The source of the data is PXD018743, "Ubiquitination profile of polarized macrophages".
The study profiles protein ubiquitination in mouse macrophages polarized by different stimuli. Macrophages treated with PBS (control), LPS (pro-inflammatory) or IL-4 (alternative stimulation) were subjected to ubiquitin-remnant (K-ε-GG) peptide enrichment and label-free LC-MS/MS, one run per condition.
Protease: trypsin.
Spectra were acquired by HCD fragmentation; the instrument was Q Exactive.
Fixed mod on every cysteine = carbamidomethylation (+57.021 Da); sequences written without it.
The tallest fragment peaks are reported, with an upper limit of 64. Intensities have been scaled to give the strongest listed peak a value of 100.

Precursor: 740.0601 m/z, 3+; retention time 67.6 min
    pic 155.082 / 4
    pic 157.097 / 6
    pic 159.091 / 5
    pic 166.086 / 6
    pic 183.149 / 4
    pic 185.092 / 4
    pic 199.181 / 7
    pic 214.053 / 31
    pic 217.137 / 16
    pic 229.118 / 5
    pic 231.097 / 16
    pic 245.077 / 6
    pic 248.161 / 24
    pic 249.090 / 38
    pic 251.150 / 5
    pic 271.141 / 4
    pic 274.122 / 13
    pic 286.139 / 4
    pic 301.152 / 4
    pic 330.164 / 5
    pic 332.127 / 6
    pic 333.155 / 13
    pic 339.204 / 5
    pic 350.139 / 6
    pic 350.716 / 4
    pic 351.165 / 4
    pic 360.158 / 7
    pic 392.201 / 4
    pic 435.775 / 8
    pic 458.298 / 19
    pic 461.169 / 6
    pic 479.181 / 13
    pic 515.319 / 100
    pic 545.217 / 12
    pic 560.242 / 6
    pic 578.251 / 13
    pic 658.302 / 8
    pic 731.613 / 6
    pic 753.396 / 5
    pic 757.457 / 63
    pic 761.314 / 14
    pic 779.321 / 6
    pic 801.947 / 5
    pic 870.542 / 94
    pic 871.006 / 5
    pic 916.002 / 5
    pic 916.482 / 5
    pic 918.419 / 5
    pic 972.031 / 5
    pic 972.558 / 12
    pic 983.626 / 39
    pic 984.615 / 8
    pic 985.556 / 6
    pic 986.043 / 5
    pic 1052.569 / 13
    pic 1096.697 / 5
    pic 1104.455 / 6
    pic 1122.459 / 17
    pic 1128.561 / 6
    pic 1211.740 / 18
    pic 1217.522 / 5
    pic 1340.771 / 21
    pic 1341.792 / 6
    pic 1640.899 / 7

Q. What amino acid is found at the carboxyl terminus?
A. K (lysine).

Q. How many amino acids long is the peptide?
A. 20 residues long.

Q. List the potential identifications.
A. TM(ox)TEVGGSVEDLILK(gg)GPITK (confidence 99%)

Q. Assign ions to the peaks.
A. 248.161 = y2+ +TK | 458.298 = y4+ +PI | 515.319 = y5+ +G | 757.457 = y6+ +K(gg) | 870.542 = y7+ +L | 435.775 = y7++ | 983.626 = y8+ +I | 1211.740 = y10+ +DL | 1340.771 = y11+ +E | 985.556 = y18++ | 249.090 = b2+ +TM(ox) | 350.139 = b3+ +T | 479.181 = b4+ +E | 578.251 = b5+ +V | 779.321 = b8+ +GGS | 1122.459 = b11+ +VED | 185.092 = b2-CH4SO+ | 286.139 = b3-CH4SO+ | 332.127 = b3-H2O+ | 461.169 = b4-H2O+ | 560.242 = b5-H2O+ | 761.314 = b8-H2O+ | 1104.455 = b11-H2O+ | 155.082 = int. GP | 157.097 = int. VG | 229.118 = int. EV | 231.097 = int. TE | 245.077 = int. ED | 301.152 = int. VGGS | 330.164 = int. TEV